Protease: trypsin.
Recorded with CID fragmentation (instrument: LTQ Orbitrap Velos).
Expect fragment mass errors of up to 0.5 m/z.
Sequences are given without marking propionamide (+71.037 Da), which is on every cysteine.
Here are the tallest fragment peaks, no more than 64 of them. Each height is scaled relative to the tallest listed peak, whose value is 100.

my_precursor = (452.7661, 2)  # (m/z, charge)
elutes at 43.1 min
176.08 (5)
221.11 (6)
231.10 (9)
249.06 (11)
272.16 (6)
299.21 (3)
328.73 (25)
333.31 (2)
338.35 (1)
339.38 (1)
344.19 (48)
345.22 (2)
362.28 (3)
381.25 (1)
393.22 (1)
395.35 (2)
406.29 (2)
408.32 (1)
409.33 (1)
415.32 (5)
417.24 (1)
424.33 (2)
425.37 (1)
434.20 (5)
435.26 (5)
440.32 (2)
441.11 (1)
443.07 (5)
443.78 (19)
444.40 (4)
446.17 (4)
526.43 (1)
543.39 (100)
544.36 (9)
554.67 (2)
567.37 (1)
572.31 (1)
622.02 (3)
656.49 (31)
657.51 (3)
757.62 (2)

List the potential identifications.
1) FTLPITRG (99%)

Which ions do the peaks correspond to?
a2 at 221.11, b2-H2O at 231.10, b2 at 249.06, y5^2+ at 272.16, y6^2+ at 328.73, y3 at 333.31, b3-H2O at 344.19, b3 at 362.28, precursor-H2O^2+ at 443.78, y4 at 446.17, y5 at 543.39, y5 iso1 at 544.36, y6 at 656.49, y6 iso1 at 657.51

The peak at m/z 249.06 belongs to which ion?
The ion at m/z 249.06 is b2, corresponding to the first 2 residues (FT), charge 1+.

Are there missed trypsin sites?
The enzyme failed to cut after R7, giving a count of 1.